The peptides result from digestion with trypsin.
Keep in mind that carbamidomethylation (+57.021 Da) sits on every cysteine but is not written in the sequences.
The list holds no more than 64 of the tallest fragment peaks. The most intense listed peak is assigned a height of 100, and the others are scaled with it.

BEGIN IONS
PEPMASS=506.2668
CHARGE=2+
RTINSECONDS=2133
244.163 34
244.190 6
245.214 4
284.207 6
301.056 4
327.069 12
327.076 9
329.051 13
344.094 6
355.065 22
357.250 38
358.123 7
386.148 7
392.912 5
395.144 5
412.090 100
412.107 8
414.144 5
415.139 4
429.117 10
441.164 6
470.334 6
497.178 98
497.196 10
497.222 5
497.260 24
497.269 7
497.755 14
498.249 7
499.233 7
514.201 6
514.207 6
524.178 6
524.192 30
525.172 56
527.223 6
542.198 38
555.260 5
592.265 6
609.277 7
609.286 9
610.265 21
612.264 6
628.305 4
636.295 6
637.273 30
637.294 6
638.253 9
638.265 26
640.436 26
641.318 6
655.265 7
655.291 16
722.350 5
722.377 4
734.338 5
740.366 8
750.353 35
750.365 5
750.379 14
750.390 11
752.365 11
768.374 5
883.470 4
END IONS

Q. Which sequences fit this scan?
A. QY(ph)GLILPK (confidence 99%)

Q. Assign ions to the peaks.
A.
y2	244.163
internal Y(ph)G	301.056
a2	344.094
b2-NH3	355.065
y3	357.250
b3-NH3	412.090
internal Y(ph)GL	414.144
b3	429.117
y4	470.334
precursor-H2O++	497.260
precursor-NH3++	497.755
a4	514.207
b4-H2O	524.192
b4-NH3	525.172
internal Y(ph)GLI	527.223
b4	542.198
b5-H2O	637.273
b5-NH3	638.253
y6	640.436
b5	655.291
b6-H2O	750.353
b6	768.374
y7	883.470

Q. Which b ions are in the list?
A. b3, b4, b5 and b6.

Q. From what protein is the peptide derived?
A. Nuclear speckle splicing regulatory protein 1 (NSRP1, Q9H0G5), residues 7 to 14.

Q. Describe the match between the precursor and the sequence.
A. The error is -1.1 ppm relative to the theoretical m/z of 506.2674.